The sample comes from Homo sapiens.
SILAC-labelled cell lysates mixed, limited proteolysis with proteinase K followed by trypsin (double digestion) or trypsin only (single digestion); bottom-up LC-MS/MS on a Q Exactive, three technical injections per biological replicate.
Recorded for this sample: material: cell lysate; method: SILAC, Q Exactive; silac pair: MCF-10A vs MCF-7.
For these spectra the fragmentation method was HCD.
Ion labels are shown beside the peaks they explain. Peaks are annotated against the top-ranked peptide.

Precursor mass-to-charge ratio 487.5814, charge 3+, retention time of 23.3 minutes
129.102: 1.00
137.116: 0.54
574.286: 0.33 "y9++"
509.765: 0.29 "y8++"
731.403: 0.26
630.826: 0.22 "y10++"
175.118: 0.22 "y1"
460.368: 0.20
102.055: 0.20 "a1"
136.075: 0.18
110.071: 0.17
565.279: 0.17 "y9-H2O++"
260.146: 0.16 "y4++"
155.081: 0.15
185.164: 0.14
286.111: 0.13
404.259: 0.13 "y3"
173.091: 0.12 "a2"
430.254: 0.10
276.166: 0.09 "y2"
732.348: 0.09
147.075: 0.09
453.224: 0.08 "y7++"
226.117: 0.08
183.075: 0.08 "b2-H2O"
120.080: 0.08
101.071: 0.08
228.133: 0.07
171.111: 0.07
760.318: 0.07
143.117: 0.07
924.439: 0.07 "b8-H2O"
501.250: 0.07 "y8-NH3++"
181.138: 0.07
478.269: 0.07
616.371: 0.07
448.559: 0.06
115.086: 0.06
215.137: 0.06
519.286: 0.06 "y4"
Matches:
1. EALELRDN[Deamidated]DKTR (0.99)
PTMs: deamidation on N8
Mass error: -2.9 ppm
Matched intensity: 36%
Bond coverage: 8 of 11
Source protein: Alpha-enolase (ENO1, P06733)
Organism: Homo sapiens